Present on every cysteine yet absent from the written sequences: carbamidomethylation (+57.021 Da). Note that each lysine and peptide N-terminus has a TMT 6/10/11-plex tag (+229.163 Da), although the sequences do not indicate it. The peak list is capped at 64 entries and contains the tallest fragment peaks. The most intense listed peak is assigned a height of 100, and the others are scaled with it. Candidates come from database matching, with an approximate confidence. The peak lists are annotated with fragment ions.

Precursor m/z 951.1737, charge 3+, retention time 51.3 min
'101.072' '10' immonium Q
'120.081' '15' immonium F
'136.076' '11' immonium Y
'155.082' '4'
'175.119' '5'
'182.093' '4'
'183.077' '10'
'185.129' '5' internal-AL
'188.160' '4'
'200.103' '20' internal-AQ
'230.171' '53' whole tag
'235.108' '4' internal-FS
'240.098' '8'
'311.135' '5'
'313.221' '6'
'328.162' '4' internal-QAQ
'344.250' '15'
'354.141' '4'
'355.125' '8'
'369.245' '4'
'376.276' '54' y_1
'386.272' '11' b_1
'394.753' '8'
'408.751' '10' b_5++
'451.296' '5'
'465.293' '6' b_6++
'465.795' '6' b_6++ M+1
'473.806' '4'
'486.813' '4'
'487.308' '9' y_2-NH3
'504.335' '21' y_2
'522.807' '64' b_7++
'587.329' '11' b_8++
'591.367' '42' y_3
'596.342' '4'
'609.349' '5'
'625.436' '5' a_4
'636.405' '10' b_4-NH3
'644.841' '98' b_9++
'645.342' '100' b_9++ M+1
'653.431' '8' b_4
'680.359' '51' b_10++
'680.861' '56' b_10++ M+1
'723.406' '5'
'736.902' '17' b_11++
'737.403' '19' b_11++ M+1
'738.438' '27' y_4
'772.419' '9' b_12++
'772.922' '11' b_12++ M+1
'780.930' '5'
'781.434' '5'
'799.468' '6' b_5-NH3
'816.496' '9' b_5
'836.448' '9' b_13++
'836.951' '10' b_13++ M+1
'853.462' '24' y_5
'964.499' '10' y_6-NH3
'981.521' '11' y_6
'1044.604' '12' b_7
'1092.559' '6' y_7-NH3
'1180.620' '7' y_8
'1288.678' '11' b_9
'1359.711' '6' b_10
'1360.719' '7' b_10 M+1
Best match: RPAVYIDEDALAQAQQDFSQK (99%)
PTMs: only the fixed ones | Chemical formula: C120[13C]8H201N31[15N]2O40 | Error: +2.6 ppm | Backbone bonds with an ion: 17 of 20 | Taxon: Mus musculus | Precursor neutral mass: 2850.499 Da

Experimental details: Sample from Mus musculus. Experimental condition: strain: C57BL/6 background; material: tibialis anterior muscle; health: mixed: healthy and Duchenne muscular dystrophy models; multiplexed genotypes: wild type, mdx, mdx52 (3 mice each); fraction: IEF fraction 33. Enzyme used for proteolysis: trypsin. Fragmentation was carried out by HCD, with Q Exactive as the instrument.